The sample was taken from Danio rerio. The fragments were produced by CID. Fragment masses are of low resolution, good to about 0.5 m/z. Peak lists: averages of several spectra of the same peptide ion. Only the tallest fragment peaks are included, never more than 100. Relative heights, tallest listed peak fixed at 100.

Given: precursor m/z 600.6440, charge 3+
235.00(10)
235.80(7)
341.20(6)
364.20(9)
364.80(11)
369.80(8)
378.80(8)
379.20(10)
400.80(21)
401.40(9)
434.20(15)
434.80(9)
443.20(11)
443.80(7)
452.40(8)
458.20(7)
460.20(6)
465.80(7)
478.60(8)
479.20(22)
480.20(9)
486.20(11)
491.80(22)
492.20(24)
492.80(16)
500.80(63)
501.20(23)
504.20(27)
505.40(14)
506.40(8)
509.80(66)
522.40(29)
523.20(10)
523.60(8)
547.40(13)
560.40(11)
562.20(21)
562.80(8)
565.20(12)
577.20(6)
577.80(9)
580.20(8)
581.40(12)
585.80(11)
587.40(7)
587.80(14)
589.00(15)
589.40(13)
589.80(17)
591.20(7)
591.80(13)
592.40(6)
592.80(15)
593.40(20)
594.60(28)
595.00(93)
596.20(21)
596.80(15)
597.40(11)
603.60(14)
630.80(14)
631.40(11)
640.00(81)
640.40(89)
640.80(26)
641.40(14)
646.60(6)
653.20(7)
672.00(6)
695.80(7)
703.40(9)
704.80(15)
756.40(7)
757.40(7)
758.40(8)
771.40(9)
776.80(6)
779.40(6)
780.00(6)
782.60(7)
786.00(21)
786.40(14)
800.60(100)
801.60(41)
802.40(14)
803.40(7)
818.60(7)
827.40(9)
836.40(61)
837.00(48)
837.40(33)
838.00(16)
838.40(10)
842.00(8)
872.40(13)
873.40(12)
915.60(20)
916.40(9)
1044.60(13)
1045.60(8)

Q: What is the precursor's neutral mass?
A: It is 1798.910 Da, since (m/z − 1.00728) × 3 gives that value.

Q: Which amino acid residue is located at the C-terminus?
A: Lysine [K].

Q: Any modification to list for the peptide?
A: None to report.

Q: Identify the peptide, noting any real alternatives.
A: KTYEPHEDPGVLSVTK 99%

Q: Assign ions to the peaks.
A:
mz,ion
378.80,b6^2
400.80,y8^2
434.20,y4
500.80,b8^2
522.40,b4
547.40,y5
577.80,b10^2
595.00,parent-H2O^3
640.00,y12^2
646.60,y6
703.40,y7
756.40,b6
782.60,y8-H2O
786.00,y14^2
800.60,y8
801.60,y8+i
827.40,b15^2 or y15-H2O^2
836.40,y15^2
915.60,y9
916.40,y9+i
1044.60,y10
1045.60,y10+i

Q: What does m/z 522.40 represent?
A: The annotation at m/z 522.40 is b4, which stands for the first 4 residues (KTYE), charge 1+.

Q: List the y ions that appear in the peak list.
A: y4, y5, y6, y7, y8, y9, y10, y12, y14 and y15.

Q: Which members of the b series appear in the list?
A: b4, b6, b8 and b10.

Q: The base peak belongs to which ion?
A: m/z 800.60 is y8: the last 8 residues (PGVLSVTK), charge 1+.